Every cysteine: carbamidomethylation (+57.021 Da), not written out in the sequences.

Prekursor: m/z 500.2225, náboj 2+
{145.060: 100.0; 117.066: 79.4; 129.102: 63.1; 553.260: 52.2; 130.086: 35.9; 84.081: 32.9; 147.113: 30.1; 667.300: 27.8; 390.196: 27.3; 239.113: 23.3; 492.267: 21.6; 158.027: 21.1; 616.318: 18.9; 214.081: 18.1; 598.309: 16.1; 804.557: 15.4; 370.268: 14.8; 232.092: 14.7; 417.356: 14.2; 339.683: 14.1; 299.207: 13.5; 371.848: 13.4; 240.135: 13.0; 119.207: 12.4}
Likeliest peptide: SGSTNYNEK, 99%
PTMs: none; Calculated monoisotopic mass: 998.4305 Da; Error: -0.1 ppm; Bond coverage: 6 of 8; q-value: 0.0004; Stretches of unproven order: S1-G2, N7-E8
Peaks accounted for: 84.081 = imm(K-NH3), 117.066 = a2, 129.102 = y1-H2O, 130.086 = y1-NH3, 145.060 = b2, 147.113 = y1, 214.081 = b3-H2O, 232.092 = b3, 390.196 = y3, 553.260 = y4, 667.300 = y5

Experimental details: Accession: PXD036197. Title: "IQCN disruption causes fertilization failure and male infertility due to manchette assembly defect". Source species: Mus musculus. The study examines how loss of the IQ-motif protein IQCN causes sperm head defects and fertilization failure. Calmodulin was immunoprecipitated from testes of wild-type and Iqcn knockout mice (two per group) and co-precipitated proteins were quantified label-free by LC-MS to find calmodulin-binding proteins altered by IQCN loss. Experimental condition: strain: C57BL/6J; material: testis; time: 8 weeks of age; extract: calmodulin immunoprecipitation eluate. Protease for the digest: trypsin. Which instrument? Q Exactive HF. Peaks come from MaxQuant's processed lists, in which most multiply charged fragments are given as 1+.